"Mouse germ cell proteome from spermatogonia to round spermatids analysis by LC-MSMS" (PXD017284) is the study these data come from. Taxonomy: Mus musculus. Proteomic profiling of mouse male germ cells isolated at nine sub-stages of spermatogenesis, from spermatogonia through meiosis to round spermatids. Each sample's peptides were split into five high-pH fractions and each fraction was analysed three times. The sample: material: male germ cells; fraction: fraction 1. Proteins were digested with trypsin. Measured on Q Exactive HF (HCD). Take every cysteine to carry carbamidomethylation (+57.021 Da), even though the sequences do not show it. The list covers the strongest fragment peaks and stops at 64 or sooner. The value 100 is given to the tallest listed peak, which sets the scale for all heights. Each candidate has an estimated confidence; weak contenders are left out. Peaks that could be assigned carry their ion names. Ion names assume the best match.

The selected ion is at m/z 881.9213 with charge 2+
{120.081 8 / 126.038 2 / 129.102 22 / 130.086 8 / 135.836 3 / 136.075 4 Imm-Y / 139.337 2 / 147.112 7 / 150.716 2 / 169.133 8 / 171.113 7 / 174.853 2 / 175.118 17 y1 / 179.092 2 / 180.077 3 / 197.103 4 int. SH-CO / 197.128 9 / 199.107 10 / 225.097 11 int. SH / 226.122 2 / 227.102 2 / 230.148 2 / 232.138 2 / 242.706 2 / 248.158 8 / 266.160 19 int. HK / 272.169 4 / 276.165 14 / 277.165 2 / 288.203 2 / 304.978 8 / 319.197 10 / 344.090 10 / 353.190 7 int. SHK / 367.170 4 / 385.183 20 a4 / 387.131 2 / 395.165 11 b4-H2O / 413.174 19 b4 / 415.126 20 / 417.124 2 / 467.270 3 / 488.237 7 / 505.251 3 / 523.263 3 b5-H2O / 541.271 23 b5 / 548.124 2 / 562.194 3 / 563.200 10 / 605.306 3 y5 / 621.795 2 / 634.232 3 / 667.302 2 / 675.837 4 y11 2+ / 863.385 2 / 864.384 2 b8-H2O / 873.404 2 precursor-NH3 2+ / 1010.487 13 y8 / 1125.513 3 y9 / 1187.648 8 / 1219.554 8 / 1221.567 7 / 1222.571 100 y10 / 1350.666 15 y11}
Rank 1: STSHKPDEIYGMIER (90%)
Modified residues: none
Formula: C75H119N21O26S
Precursor error: -4.3 ppm
Backbone bonds with an ion: 6 of 14
Protein: N(6)-adenosine-methyltransferase catalytic subunit METTL3 (Mettl3, Q8C3P7)